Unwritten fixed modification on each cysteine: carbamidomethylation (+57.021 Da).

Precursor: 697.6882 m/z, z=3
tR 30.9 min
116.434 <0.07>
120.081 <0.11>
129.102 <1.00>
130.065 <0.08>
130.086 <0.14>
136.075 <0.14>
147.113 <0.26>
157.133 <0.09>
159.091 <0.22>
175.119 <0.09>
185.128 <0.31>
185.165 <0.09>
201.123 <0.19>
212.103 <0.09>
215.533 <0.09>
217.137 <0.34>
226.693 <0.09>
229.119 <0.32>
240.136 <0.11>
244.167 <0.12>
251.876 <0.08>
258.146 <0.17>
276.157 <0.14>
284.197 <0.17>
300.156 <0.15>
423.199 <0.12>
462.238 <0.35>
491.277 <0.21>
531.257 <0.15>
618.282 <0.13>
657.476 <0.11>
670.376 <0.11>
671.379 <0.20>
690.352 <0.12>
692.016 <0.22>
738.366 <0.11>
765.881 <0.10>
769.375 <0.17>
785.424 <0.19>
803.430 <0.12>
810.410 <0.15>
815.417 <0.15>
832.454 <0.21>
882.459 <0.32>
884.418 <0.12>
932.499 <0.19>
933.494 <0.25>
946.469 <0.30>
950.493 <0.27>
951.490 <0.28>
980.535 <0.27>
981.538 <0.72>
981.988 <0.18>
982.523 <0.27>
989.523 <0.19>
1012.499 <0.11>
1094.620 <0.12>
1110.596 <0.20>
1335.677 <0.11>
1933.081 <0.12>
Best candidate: KAGGTGPGEEKQ[+0.9840]FLEVWEK, probability 0.80
Precursor neutral mass: 2090.043 Da
What each peak is: 120.08 = b3-H2O++, 129.10 = y1-H2O, 130.09 = y1-NH3, 147.11 = y1, 159.09 = imm W, 212.10 = GPG internal, 240.14 = b3-NH3, 258.15 = y2-H2O, 276.16 = y2, 462.24 = y3, 690.35 = y5, 692.02 = precursor-NH3+++, 765.88 = b15++, 785.42 = y6-H2O, 803.43 = y6, 810.41 = y13++, 815.42 = b16++, 884.42 = b10, 932.50 = y7-H2O, 933.49 = y7-NH3, 946.47 = y17++, 950.49 = y7, 951.49 = y7 isotope, 981.99 = y18++, 1012.50 = b11

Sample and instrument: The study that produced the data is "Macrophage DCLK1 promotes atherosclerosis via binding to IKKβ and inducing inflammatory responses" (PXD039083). Sample: Homo sapiens. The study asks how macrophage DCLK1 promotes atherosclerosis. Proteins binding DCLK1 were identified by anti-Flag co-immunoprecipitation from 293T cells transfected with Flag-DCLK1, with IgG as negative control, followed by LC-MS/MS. Sample details: strain: HEK293T; material: cell lysate immunoprecipitate; genotype: Flag-DCLK1 overexpression; extract: co-immunoprecipitation. For digestion, trypsin was used. Instrument used: Q Exactive Plus. Fragmentation used: HCD.